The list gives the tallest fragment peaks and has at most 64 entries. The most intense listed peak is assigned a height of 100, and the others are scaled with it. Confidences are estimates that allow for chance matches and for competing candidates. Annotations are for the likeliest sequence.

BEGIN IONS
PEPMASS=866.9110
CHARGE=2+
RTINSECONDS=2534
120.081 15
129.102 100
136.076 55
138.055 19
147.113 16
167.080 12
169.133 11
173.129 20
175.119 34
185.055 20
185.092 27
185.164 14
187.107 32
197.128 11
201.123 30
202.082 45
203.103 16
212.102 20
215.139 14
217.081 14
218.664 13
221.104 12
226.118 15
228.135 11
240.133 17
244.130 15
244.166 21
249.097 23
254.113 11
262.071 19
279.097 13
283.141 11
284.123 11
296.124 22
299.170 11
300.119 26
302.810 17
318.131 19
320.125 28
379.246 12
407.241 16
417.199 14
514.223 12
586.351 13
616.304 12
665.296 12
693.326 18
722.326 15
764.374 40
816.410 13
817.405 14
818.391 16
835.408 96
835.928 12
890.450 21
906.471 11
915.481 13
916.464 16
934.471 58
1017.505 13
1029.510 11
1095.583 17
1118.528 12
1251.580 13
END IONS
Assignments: 296.124 is y2, 407.241 is b4, 693.326 is b7, 764.374 is b8, 835.408 is b9, 934.471 is b10, 1251.580 is b13, 279.097 is y2-NH3, 817.405 is b9-H2O, 818.391 is b9-NH3, 916.464 is b10-H2O, 1017.505 is b11-H2O, 185.164 is a2, 379.246 is a4, 300.119 is internal TTD-H2O, 318.131 is internal TTD, 417.199 is internal VTTD, 136.076 is Y immonium
First choice: VIGHGDNAAVTTDVSNY
Chance of being right: 90%
Modified residues: none | Calculated monoisotopic mass: 1731.8064 Da | Error: +0.6 ppm | Intensity explained: 35% | Cleavages seen: 7 of 16 | Specificity: one end was not made by the enzyme | Residues whose order the peaks leave open: V1-H4, G5-N7, T11-D13, V14-S15, N16-Y17

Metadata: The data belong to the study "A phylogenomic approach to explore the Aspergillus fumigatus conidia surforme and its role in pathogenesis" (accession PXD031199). Sample details: material: conidial surface peptides (trypsin shaving); medium: potato dextrose agar. Protease: trypsin. Data acquired on Q Exactive HF.